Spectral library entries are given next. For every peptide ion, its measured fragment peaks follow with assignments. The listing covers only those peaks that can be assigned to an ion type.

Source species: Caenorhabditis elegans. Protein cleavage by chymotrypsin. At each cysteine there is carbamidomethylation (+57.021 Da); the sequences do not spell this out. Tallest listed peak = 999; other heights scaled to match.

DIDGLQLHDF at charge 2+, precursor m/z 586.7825
110.071|55 (Imm-H)
120.081|56 (Imm-F)
201.124|999 (a2)
229.119|165 (b2)
286.140|41 (internal IDG)
299.172|35 (internal GLQ)
366.179|42 (internal LHD)
379.210|31 (internal QLH)
401.167|32 (b4)
414.200|47 (internal DGLQ)
418.173|236 (y3)
492.295|56 (internal LQLH)
531.258|65 (y4)
829.421|46 (y7)
944.450|112 (y8)
Probability correct: 0.99

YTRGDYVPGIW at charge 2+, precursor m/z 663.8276
127.087|28 (internal PG-CO)
136.076|39 (Imm-Y)
155.081|538 (internal PG)
159.092|109 (Imm-W)
197.128|44 (internal VP)
205.097|539 (y1)
254.150|34 (internal VPG)
268.166|382 (internal PGI)
318.182|153 (y2)
421.221|63 (b3)
472.257|345 (y4)
576.244|48 (b5-NH3)
593.269|600 (b5)
728.339|113 (a6)
739.306|53 (b6-NH3)
756.333|748 (b6)
827.407|893 (a7)
855.402|889 (b7)
981.479|168 (a9)
1009.475|981 (b9)
1094.562|999 (a10)
1122.558|177 (b10)
Probability correct: 0.99

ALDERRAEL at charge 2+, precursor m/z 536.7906
132.102|41 (y1)
157.134|406 (a2)
185.129|143 (b2)
243.134|37 (y2-H2O)
272.161|39 (a3)
300.156|35 (b3)
406.723|32 (b7 2+)
488.283|57 (y4)
627.357|52 (y5-NH3)
644.385|289 (y5)
741.401|104 (b6)
755.418|31 (y6-H2O)
756.399|111 (y6-NH3)
773.428|999 (y6)
795.411|43 (b7-NH3)
871.427|338 (y7-NH3)
888.455|113 (y7)
913.487|133 (a8)
924.454|104 (b8-NH3)
941.482|183 (b8)
984.510|78 (y8-NH3)
Probability correct: 0.99

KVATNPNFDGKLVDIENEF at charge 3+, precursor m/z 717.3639
166.086|999 (y1)
211.144|136 (b2-NH3)
277.118|543 (y2-H2O)
299.209|130 (b3)
328.186|157 (internal LVD)
474.197|184 (internal PNFD)
497.273|585 (b5-NH3)
514.299|409 (b5)
708.365|112 (b7-NH3)
725.393|230 (b7)
806.940|111 (b15 2+)
872.465|270 (b8)
928.480|131 (b17 2+)
969.472|135 (b9-H2O)
987.492|388 (b9)
1044.509|259 (b10)
1285.689|286 (b12)
1384.761|212 (b13)
1499.790|348 (b14)
Probability correct: 0.99